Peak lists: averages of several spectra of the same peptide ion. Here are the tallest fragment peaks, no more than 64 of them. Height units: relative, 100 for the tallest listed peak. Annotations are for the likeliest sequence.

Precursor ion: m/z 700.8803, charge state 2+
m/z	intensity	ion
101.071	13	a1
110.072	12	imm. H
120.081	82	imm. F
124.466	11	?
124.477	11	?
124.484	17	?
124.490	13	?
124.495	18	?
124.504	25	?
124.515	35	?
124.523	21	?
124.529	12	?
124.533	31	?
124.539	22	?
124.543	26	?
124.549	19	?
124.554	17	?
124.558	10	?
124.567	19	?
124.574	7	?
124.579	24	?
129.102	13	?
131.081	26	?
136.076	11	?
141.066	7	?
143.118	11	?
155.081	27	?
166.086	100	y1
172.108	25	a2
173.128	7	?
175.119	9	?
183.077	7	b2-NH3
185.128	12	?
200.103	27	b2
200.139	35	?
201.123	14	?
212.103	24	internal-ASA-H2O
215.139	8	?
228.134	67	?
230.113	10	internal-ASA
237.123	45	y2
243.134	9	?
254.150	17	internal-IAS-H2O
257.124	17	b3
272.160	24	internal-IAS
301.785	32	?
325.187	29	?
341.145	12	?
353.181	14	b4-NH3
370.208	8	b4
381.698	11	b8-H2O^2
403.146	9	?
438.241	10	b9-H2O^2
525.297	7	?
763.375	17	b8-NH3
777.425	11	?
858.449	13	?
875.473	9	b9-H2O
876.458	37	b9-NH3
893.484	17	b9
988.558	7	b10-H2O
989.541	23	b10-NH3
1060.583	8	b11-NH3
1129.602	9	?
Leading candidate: QAGIATHTLIASAF
Confidence in the match: 90%
Lower-ranked matches: -
Mods: none
Molecular formula: C63H101N17O19
Intensity explained: 44%
Protein: Phosphoribosylglycinamide formyltransferase (purN, P08179)
Species: Escherichia coli
Order taken from the database: Q1-A2, A5-L9, I10-S12

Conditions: The sample originates from Escherichia coli. The technique used to fragment the peptides was HCD.